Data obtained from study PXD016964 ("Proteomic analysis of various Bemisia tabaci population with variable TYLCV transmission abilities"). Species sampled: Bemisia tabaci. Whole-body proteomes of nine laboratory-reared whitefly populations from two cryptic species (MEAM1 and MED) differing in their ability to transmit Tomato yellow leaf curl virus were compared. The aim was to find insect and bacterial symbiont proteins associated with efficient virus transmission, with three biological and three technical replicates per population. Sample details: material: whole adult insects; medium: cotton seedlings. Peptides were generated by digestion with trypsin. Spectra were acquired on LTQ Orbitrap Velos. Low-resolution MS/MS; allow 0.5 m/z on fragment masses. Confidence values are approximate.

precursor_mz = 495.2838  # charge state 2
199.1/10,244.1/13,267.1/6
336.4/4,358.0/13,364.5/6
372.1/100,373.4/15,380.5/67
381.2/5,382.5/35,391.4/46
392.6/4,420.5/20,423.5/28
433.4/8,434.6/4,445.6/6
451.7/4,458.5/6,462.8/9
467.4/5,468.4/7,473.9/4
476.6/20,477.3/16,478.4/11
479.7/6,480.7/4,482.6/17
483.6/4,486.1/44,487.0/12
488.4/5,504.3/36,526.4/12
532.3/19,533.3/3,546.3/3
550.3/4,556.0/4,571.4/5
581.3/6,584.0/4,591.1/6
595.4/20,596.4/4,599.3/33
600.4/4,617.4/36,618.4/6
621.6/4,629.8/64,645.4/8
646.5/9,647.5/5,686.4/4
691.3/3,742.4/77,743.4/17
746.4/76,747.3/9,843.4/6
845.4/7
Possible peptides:
- SGVEILPFK (good)
Molecular formula: C47H76N10O13 | Precursor error: -6.3 ppm | Matched intensity: 25% | Bond coverage: 6 of 8 | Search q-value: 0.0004 | Protein's organism: Bemisia tabaci
Peaks accounted for:
244.1 → b3+
423.5 → y7++
504.3 → y4+
571.4 → a6+
581.3 → b6-H2O+
599.3 → b6+
617.4 → y5+
618.4 → y5+ isotope
746.4 → y6+
747.3 → y6+ isotope
843.4 → b8+
845.4 → y7+